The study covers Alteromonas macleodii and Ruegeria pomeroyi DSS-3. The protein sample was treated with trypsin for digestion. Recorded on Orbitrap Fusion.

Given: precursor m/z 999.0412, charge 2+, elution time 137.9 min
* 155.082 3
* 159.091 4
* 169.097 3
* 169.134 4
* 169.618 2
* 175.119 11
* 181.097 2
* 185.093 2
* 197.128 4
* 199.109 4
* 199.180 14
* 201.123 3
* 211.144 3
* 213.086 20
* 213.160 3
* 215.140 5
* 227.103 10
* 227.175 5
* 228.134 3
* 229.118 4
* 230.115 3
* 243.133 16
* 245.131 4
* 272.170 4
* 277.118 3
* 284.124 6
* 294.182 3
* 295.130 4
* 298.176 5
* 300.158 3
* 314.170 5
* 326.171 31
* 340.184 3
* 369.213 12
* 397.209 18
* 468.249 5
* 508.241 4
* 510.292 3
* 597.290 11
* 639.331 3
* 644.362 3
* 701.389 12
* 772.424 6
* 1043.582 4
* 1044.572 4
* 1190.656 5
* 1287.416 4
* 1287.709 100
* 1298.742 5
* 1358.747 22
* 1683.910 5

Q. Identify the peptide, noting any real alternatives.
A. IEAPDLAPFSALAGLELGGR, 0.99

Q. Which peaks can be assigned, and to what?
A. 175.119 -> y1; 644.362 -> y6; 701.389 -> y7; 772.424 -> y8; 1043.582 -> y11; 1190.656 -> y12; 1287.709 -> y13; 1358.747 -> y14; 1683.910 -> y17; 243.133 -> b2; 314.170 -> b3; 639.331 -> b6; 508.241 -> b5-18; 215.140 -> a2; 169.097 -> AP internal; 185.093 -> PD-28 internal; 201.123 -> DL-28 internal; 213.086 -> PD internal; 228.134 -> LGG internal; 229.118 -> DL internal; 284.124 -> APD internal; 326.171 -> PDL internal; 397.209 -> APDL internal

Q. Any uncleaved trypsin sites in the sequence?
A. None.

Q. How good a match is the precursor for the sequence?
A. A theoretical m/z of 999.0387 puts the error at +2.5 ppm.

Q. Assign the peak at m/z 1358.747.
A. The signal at m/z 1358.747 is annotated y14: the last 14 residues (APFSALAGLELGGR), charge 1+.